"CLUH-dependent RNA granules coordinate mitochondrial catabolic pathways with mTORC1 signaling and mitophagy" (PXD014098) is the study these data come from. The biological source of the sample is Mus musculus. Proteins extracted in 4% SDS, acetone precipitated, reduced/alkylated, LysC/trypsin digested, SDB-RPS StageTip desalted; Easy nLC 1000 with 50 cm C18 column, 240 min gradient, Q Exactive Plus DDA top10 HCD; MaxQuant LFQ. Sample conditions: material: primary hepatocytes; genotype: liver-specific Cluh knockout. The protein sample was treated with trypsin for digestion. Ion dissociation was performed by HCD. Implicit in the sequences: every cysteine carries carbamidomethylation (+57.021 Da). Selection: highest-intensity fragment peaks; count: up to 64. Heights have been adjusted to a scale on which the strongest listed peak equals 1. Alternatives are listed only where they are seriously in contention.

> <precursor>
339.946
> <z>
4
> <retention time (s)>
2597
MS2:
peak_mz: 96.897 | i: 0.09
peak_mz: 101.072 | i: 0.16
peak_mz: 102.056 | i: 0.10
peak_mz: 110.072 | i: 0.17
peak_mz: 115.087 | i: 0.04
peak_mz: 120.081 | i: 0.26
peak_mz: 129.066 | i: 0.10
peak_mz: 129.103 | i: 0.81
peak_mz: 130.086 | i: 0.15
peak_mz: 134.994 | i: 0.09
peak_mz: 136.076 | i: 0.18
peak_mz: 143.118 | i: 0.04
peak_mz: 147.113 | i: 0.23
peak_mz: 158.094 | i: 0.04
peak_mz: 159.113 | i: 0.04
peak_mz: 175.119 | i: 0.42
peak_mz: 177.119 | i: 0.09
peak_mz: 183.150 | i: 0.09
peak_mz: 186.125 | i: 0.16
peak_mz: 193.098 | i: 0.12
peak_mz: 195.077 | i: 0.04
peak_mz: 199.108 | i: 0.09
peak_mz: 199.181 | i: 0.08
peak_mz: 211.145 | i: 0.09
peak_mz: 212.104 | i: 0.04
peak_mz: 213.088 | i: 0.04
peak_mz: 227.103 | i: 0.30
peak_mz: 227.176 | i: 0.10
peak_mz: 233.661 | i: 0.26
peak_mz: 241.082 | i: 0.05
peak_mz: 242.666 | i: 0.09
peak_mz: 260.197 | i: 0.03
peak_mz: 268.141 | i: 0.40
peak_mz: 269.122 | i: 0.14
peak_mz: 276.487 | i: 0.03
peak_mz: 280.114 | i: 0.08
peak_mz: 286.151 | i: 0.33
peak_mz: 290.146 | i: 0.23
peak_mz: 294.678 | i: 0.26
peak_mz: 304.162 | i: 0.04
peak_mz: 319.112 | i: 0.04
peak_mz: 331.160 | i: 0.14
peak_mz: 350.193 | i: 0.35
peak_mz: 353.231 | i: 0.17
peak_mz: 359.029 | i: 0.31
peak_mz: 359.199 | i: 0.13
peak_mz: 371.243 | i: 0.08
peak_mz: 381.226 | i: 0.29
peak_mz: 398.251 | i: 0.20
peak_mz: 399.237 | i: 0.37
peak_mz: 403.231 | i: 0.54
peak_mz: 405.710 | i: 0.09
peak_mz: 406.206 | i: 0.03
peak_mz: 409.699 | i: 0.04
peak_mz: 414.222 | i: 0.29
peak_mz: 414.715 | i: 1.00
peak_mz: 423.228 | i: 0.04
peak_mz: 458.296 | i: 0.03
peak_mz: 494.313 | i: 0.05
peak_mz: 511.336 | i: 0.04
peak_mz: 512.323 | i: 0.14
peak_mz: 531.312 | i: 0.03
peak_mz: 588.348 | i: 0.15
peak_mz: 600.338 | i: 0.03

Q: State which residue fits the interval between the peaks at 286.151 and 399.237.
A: It works out to 113.086, which fits leucine or isoleucine (L/I) (residue mass 113.084).

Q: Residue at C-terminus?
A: Arginine, symbol R.

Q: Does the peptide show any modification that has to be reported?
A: None to report.

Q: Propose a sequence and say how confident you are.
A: ERLIQEGKLDR (0.99)

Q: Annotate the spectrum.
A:
  101.072 immonium Q
  102.056 a1
  158.094 y1-NH3
  175.119 y1
  186.125 GK internal
  199.181 LI-CO internal
  227.176 LI internal
  268.141 b2-H2O
  269.122 b2-NH3
  286.151 b2
  290.146 y2
  294.678 y5^2
  350.193 y6-H2O^2
  359.199 y6^2
  371.243 a3
  381.226 b3-H2O
  399.237 b3
  403.231 y3
  414.222 y7-H2O^2
  414.715 y7-NH3^2
  423.228 y7^2
  494.313 b4-H2O
  511.336 RLIQ internal
  512.323 b4
  588.348 y5

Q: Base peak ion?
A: Ion y7-NH3^2 is the peak at m/z 414.715: the last 7 residues (QEGKLDR), charge 2+ after loss of ammonia.

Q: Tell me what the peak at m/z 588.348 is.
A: The ion observed at m/z 588.348 is y5. It represents the last 5 residues (GKLDR), charge 1+.

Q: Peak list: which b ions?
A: b2, b3 and b4.

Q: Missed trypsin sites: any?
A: 2 missed: after R2 and K8.